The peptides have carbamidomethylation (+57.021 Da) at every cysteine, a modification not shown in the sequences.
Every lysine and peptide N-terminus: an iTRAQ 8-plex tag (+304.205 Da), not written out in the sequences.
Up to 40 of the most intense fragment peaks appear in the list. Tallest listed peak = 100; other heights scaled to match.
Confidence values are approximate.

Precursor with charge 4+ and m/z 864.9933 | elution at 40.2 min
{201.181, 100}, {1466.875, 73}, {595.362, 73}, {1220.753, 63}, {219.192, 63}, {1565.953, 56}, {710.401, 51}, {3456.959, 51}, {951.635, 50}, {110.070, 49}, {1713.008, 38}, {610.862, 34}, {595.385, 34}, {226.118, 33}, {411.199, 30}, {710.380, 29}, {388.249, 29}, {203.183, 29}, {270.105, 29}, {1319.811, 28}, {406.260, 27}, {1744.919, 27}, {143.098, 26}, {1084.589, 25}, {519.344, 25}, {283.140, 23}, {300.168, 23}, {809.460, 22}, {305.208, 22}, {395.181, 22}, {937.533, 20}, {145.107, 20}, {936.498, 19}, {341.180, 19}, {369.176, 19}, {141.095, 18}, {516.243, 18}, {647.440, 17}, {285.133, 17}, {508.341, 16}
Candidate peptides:
1. TLKPGDVFVFPQGQLHFQVN(deam)SGK (99%)
PTMs: deamidation on N20; Calculated monoisotopic mass: 3455.9333 Da; Matched intensity: 57%; Bond coverage: 14 of 22; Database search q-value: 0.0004; Measured neutral mass: 3455.944 Da
What each peak is: immonium H = 110.070 | int PQ = 226.118 | int PQG = 283.140 | int HF = 285.133 | int PGDV = 369.176 | b1+ = 406.260 | int PQGQ = 411.199 | y2+ = 508.341 | int PGDVF = 516.243 | b2+ = 519.344 | y3+ = 595.362 | y4+ = 710.401 | y5+ = 809.460 | y6+ = 937.533 | b3+ = 951.635 | y7+ = 1084.589 | b6+ = 1220.753 | b7+ = 1319.811 | b8+ = 1466.875 | b9+ = 1565.953 | b10+ = 1713.008 | y13+ = 1744.919

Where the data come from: organism=Arachis hypogaea. Experimental condition: run type: fraction series; material: shell; extract: high-pH reversed-phase peptide fraction; itraq channels: mixed treatment conditions. Peptides were generated by digestion with trypsin. Measured on TripleTOF 5600.